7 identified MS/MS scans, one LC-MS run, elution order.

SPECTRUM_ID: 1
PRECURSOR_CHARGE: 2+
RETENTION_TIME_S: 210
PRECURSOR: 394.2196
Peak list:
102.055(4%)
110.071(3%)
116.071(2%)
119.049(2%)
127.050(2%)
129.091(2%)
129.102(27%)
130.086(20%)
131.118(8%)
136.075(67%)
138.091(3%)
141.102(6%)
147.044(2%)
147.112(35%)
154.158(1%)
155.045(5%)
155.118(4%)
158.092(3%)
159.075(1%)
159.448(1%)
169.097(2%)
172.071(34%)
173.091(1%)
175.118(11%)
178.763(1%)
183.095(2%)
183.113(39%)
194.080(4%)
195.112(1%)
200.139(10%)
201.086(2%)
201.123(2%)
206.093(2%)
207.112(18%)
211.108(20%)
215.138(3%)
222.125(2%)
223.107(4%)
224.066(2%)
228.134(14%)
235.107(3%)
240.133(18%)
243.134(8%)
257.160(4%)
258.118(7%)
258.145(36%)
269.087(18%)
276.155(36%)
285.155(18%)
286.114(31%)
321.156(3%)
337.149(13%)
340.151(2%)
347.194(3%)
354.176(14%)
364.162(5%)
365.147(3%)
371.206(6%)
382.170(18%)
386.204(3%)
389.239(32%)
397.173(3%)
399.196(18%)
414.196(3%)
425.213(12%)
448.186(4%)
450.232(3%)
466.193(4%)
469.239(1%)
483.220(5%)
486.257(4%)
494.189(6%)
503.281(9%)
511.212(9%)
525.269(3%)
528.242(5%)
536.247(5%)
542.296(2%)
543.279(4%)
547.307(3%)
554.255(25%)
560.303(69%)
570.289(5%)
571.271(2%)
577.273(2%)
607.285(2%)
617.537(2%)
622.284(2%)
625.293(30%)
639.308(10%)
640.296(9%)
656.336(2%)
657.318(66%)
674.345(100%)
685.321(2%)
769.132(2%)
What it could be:
  LNGNLEK | near certain, 99%
Modified residues: none
Theoretical neutral mass: 786.4236 Da
Fragment assignments: imm. E = 102.055 | y1-18 = 129.102 | y1-17 = 130.086 | y1 = 147.112 | internal-NG = 172.071 | a2 = 200.139 | b2-17 = 211.108 | internal-LE-28 = 215.138 | b2 = 228.134 | internal-LE = 243.134 | a3 = 257.160 | y2-18 = 258.145 | y2 = 276.155 | b3 = 285.155 | internal-NGN = 286.114 | a4 = 371.206 | b4-17 = 382.170 | y3 = 389.239 | b4 = 399.196 | internal-GNLE = 414.196 | y4-17 = 486.257 | y4 = 503.281 | y5-18 = 542.296 | y5-17 = 543.279 | y5 = 560.303 | y6-18 = 656.336 | y6-17 = 657.318 | y6 = 674.345

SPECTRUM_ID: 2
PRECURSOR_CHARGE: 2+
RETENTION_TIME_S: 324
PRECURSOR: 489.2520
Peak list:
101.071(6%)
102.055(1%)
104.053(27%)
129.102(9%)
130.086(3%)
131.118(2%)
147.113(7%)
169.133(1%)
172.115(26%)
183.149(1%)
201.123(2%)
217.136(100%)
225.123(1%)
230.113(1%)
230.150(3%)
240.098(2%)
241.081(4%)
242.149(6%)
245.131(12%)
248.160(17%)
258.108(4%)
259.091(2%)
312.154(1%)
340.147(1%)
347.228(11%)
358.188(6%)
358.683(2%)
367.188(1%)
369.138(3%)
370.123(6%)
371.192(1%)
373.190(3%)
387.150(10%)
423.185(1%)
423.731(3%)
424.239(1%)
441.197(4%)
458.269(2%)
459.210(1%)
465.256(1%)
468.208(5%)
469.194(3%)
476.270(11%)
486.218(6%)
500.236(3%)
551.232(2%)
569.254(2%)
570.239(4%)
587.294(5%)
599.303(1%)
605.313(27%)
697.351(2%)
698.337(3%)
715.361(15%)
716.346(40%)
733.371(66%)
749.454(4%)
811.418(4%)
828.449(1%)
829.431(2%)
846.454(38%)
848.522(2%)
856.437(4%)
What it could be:
  MLQEEVTK | near certain, 99%
Modified residues: none
Theoretical neutral mass: 976.4899 Da
Fragment assignments: imm. Q = 101.071 | imm. E = 102.055 | imm. M = 104.053 | y1-18 = 129.102 | y1-17 = 130.086 | y1 = 147.113 | internal-VT = 201.123 | a2 = 217.136 | internal-QE-28 = 230.113 | y2-18 = 230.150 | internal-QE-18 = 240.098 | internal-EE-18 = 241.081 | internal-LQ = 242.149 | b2 = 245.131 | y2 = 248.160 | internal-QE = 258.108 | internal-EE = 259.091 | y3 = 347.228 | y6-18^2+ = 358.188 | y6^2+ = 367.188 | internal-QEE-18 = 369.138 | internal-LQE = 371.192 | b3 = 373.190 | internal-QEE = 387.150 | y7^2+ = 423.731 | internal-EEVT = 459.210 | y4 = 476.270 | internal-QEEV = 486.218 | internal-LQEE = 500.236 | y5 = 605.313 | y6-18 = 715.361 | y6-17 = 716.346 | y6 = 733.371 | y7-18 = 828.449 | y7-17 = 829.431 | y7 = 846.454

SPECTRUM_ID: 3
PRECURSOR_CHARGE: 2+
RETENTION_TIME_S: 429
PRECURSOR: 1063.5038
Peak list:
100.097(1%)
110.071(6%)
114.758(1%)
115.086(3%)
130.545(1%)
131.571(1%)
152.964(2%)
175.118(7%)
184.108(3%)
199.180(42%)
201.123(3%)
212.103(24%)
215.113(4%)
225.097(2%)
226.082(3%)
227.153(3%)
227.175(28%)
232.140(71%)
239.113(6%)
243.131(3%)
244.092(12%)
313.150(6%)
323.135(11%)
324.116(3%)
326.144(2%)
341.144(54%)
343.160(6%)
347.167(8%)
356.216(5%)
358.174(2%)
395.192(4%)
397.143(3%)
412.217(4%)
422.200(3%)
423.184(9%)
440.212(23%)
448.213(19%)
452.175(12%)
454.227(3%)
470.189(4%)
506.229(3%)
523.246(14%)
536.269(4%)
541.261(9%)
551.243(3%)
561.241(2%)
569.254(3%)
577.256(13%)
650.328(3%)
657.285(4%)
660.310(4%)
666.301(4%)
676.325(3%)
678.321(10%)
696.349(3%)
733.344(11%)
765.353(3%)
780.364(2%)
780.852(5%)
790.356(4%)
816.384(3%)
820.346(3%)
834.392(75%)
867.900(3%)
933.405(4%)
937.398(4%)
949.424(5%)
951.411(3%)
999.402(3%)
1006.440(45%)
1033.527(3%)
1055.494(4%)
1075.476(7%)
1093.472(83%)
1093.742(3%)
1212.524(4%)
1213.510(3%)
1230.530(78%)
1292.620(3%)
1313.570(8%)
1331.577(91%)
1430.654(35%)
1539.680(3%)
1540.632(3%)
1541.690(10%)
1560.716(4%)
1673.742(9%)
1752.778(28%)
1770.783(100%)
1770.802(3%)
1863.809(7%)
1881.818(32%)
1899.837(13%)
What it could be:
  IIEPNEVTHSGDTGVETDGR | near certain, 99%
Modified residues: none
Theoretical neutral mass: 2124.9924 Da
Fragment assignments: imm. H = 110.071 | y1 = 175.118 | internal-PN-28 = 184.108 | a2 = 199.180 | internal-VT = 201.123 | internal-PN = 212.103 | y2-17 = 215.113 | internal-HS = 225.097 | internal-NE-18 = 226.082 | b2 = 227.175 | y2 = 232.140 | internal-TH = 239.113 | internal-IE = 243.131 | internal-NE = 244.092 | internal-EPN-18 = 323.135 | internal-THS = 326.144 | internal-EPN = 341.144 | internal-NEV = 343.160 | y3 = 347.167 | b3 = 356.216 | internal-HSGD = 397.143 | internal-PNEV = 440.212 | y4 = 448.213 | internal-IEPN = 454.227 | internal-EPNE = 470.189 | internal-PNEVT = 541.261 | y5 = 577.256 | y13-18^2+ = 657.285 | y6 = 676.325 | internal-PNEVTH = 678.321 | b6 = 696.349 | y7 = 733.344 | y8-18 = 816.384 | y8 = 834.392 | y9 = 949.424 | y10 = 1006.440 | b9 = 1033.527 | y11 = 1093.472 | y12-18 = 1212.524 | y12-17 = 1213.510 | y12 = 1230.530 | b12 = 1292.620 | y13-18 = 1313.570 | y13 = 1331.577 | y14 = 1430.654 | y15-18 = 1541.690 | y16 = 1673.742 | y17-18 = 1752.778 | y17 = 1770.783 | y18-18 = 1881.818 | y18 = 1899.837

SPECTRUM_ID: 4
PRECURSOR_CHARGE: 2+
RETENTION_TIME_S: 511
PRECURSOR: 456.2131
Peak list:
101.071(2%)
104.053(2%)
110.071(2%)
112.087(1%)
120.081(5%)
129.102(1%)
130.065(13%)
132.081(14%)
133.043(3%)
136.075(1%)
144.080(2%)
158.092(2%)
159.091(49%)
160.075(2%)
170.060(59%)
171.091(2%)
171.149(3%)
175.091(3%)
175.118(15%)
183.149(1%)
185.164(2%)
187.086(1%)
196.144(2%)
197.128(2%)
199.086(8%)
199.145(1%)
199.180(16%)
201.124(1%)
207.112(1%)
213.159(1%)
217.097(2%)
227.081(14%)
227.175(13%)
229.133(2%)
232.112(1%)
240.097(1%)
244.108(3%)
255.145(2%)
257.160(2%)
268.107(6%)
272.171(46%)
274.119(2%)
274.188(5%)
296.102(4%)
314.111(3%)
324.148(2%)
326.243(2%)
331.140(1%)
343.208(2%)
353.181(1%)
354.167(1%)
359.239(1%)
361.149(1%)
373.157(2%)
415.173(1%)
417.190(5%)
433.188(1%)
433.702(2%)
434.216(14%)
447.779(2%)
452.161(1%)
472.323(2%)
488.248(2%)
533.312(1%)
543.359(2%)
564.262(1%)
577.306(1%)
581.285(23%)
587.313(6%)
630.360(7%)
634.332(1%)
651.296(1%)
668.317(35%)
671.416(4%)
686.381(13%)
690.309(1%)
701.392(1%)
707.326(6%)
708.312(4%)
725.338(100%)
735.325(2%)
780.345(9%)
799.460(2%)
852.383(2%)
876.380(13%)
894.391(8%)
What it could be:
  WGSFC(cam)VR | near certain, 99%
Modified residues: carbamidomethylation on C5
Theoretical neutral mass: 910.4120 Da
Fragment assignments: imm. R-17 = 112.087 | imm. F = 120.081 | imm. C(cam) = 133.043 | y1-17 = 158.092 | imm. W = 159.091 | y1 = 175.118 | b2 = 244.108 | y2-17 = 257.160 | y2 = 274.188 | b3 = 331.140 | y6-18^2+ = 354.167 | y3-17 = 417.190 | y3 = 434.216 | internal-GSFC(cam) = 452.161 | y4-17 = 564.262 | y4 = 581.285 | y5-17 = 651.296 | y5 = 668.317 | y6-18 = 707.326 | y6-17 = 708.312 | y6 = 725.338

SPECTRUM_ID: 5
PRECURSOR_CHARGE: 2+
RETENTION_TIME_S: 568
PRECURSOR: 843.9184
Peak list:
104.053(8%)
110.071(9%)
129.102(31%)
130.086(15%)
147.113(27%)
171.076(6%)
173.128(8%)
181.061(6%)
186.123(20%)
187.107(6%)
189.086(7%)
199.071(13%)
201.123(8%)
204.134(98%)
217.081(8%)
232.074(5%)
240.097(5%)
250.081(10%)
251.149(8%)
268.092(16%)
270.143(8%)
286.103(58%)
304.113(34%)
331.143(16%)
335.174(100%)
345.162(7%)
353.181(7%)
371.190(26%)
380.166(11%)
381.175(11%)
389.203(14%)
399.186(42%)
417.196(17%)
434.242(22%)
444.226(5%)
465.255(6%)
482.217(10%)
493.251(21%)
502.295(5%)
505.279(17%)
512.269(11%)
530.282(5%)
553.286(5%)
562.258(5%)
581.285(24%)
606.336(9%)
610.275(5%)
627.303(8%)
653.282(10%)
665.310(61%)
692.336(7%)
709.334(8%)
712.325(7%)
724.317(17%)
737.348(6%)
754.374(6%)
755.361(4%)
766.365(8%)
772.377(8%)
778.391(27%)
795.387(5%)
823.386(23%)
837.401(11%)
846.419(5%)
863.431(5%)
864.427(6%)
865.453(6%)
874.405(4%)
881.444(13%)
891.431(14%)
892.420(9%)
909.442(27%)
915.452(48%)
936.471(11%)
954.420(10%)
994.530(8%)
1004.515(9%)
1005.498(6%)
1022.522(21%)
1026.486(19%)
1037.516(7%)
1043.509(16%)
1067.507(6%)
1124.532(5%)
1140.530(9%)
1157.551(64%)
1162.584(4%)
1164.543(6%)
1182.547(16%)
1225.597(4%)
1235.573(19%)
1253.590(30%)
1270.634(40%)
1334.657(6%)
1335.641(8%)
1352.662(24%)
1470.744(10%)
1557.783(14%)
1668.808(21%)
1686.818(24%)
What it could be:
  ESSLLNQHIC(cam)AVMGK | near certain, 99%
Modified residues: carbamidomethylation on C10
Theoretical neutral mass: 1685.8229 Da
Fragment assignments: imm. M = 104.053 | imm. H = 110.071 | y1-18 = 129.102 | y1-17 = 130.086 | y1 = 147.113 | internal-SL-28 = 173.128 | y2-18 = 186.123 | y2-17 = 187.107 | a2 = 189.086 | b2-18 = 199.071 | internal-SL = 201.123 | y2 = 204.134 | b2 = 217.081 | internal-C(cam)A = 232.074 | internal-HI = 251.149 | b3-18 = 286.103 | b3 = 304.113 | internal-C(cam)AV = 331.143 | y3 = 335.174 | internal-NQH = 380.166 | a4 = 389.203 | b4-18 = 399.186 | b4 = 417.196 | y4 = 434.242 | internal-IC(cam)AV = 444.226 | internal-HIC(cam)A = 482.217 | internal-LNQH = 493.251 | y5 = 505.279 | b5-18 = 512.269 | b5 = 530.282 | b11^2+ = 627.303 | y6 = 665.310 | b7-18 = 754.374 | b7-17 = 755.361 | b7 = 772.377 | y7 = 778.391 | a8 = 881.444 | b8-18 = 891.431 | b8-17 = 892.420 | b8 = 909.442 | y8 = 915.452 | a9 = 994.530 | b9-18 = 1004.515 | b9-17 = 1005.498 | b9 = 1022.522 | y9-17 = 1026.486 | y9 = 1043.509 | y10-17 = 1140.530 | y10 = 1157.551 | b10-18 = 1164.543 | b10 = 1182.547 | a11 = 1225.597 | b11-18 = 1235.573 | b11 = 1253.590 | y11 = 1270.634 | b12-18 = 1334.657 | b12-17 = 1335.641 | b12 = 1352.662 | y13 = 1470.744 | y14 = 1557.783 | precursor = 1686.818

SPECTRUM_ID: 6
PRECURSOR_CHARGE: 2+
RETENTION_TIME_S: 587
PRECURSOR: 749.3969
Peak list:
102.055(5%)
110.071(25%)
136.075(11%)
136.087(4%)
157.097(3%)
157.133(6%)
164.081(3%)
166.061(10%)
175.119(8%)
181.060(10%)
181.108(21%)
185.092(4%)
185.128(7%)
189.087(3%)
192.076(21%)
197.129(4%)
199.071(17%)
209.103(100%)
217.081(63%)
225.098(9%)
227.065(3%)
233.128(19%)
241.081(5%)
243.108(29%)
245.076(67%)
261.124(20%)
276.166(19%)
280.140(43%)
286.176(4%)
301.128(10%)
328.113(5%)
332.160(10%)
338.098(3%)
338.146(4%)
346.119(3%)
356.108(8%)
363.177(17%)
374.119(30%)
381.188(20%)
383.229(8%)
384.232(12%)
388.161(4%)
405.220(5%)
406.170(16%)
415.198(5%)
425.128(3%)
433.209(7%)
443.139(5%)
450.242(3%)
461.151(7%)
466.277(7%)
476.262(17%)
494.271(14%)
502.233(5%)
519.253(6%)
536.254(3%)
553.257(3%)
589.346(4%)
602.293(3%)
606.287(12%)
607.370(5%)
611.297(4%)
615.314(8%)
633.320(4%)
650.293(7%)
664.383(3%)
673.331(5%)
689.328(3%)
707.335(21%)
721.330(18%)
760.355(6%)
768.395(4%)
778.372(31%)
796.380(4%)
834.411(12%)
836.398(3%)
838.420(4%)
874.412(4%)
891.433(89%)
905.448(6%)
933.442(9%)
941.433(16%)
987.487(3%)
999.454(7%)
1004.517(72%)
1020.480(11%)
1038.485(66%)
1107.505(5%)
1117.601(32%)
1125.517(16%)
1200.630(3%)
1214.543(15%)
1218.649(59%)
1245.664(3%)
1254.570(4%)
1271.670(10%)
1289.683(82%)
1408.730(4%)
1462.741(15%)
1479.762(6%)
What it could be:
  AHATLLGLANMETR | near certain, 99%
Modified residues: none
Theoretical neutral mass: 1496.7769 Da
Fragment assignments: imm. E = 102.055 | imm. H = 110.071 | internal-LA-28 = 157.133 | y1 = 175.119 | a2 = 181.108 | internal-LA = 185.128 | b2 = 209.103 | y2 = 276.166 | b3 = 280.140 | internal-ATL = 286.176 | b4-18 = 363.177 | b4 = 381.188 | a5 = 466.277 | b5-18 = 476.262 | b5 = 494.271 | y4 = 536.254 | b6-18 = 589.346 | y5 = 650.293 | b7 = 664.383 | y6 = 721.330 | y7 = 834.411 | y8-17 = 874.412 | y8 = 891.433 | y9-17 = 987.487 | y9 = 1004.517 | y10 = 1117.601 | y11-18 = 1200.630 | y11 = 1218.649 | y12-18 = 1271.670 | y12 = 1289.683 | y13-18 = 1408.730

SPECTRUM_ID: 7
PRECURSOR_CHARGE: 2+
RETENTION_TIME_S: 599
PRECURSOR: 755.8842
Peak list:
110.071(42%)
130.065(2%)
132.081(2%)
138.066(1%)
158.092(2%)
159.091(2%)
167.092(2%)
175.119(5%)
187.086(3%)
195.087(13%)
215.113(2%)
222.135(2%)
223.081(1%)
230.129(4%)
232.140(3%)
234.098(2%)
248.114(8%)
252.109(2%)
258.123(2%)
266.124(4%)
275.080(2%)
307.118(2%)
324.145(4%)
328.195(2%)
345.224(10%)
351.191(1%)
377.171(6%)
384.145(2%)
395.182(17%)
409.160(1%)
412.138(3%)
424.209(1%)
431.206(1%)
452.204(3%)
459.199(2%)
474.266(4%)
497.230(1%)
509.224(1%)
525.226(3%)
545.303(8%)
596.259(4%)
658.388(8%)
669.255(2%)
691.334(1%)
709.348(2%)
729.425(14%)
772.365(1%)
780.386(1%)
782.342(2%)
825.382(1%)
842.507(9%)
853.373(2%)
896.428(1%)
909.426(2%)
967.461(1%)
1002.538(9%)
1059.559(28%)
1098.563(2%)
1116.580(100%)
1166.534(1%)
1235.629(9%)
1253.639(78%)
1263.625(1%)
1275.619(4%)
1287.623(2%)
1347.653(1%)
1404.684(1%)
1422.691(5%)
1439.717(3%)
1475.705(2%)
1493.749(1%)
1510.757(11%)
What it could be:
  AWHGGC(cam)LALAELGR | near certain, 99%
Modified residues: carbamidomethylation on C6
Theoretical neutral mass: 1509.7511 Da
Fragment assignments: imm. H = 110.071 | y1-17 = 158.092 | imm. W = 159.091 | internal-HG-28 = 167.092 | y1 = 175.119 | internal-HG = 195.087 | y2-17 = 215.113 | a2 = 230.129 | y2 = 232.140 | internal-HGG = 252.109 | b2 = 258.123 | internal-GGC(cam) = 275.080 | internal-WH = 324.145 | y3-17 = 328.195 | y3 = 345.224 | b3-18 = 377.171 | b3 = 395.182 | internal-HGGC(cam) = 412.138 | a4 = 424.209 | b4 = 452.204 | y4 = 474.266 | b5 = 509.224 | y5 = 545.303 | y6 = 658.388 | b6 = 669.255 | y7 = 729.425 | b7 = 782.342 | a8 = 825.382 | y8 = 842.507 | b8 = 853.373 | y9 = 1002.538 | y10 = 1059.559 | y11-18 = 1098.563 | y11 = 1116.580 | b11 = 1166.534 | y12-18 = 1235.629 | y12 = 1253.639 | y13-17 = 1422.691 | y13 = 1439.717 | precursor = 1510.757

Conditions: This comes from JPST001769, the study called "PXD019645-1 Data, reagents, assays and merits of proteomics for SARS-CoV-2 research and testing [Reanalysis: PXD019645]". For digestion, trypsin was used. Measured on Orbitrap Fusion Lumos.